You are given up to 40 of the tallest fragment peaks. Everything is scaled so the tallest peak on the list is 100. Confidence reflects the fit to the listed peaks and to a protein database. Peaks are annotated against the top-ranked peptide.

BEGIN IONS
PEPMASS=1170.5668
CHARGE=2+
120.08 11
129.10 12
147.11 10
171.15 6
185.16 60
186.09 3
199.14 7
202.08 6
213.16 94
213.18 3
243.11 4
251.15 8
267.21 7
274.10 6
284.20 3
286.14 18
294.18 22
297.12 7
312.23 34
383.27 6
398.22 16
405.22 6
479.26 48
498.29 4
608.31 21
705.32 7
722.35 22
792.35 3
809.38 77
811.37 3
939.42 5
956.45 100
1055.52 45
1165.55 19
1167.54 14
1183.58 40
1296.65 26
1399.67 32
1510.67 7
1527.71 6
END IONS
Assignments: 147.11 [y1 +K], 294.18 [y2 +F], 479.26 [y4 +GQ], 608.31 [y5 +E], 722.35 [y6 +N], 809.38 [y7 +S], 956.45 [y8 +F], 1055.52 [y9 +V], 1183.58 [y10 +Q], 1296.65 [y11 +I], 1399.67 [y12 +C], 213.16 [b2 +IV], 312.23 [b3 +V], 383.27 [b4 +A], 498.29 [b5 +D], 129.10 [y1-H2O], 405.22 [y3-NH3], 705.32 [y6-NH3], 792.35 [y7-NH3], 939.42 [y8-NH3], 185.16 [a2], 171.15 [int VV-CO], 186.09 [int GQ], 199.14 [int VV], 202.08 [int SN], 243.11 [int NQ], 274.10 [int ADS], 286.14 [int VAD], 120.08 [imm. F]
Ranking:
1) IVVADSNNQCIQVFSNEGQFK - 0.99
Modified residues: none | Monoisotopic mass: 2339.1216 Da | Mass error: -1.1 ppm | Share of listed intensity explained: 89% | Backbone bonds with an ion: 15 of 20 | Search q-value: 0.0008 | From protein: Tripartite motif-containing protein 3 (TRIM3, O75382) | Measured neutral mass: 2339.119 Da

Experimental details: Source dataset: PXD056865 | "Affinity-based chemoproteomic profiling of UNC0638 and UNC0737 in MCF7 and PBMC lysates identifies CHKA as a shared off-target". Species: Homo sapiens. Recorded for this sample: strain: MCF7; material: whole cell lysate; extract: affinity pull-down on immobilised UNC0965 (biotinylated UNC0638). The proteins had been digested by trypsin. What were the spectra measured on? Q Exactive. Fragment peaks have been charge-reduced to 1+ wherever their charge could be determined.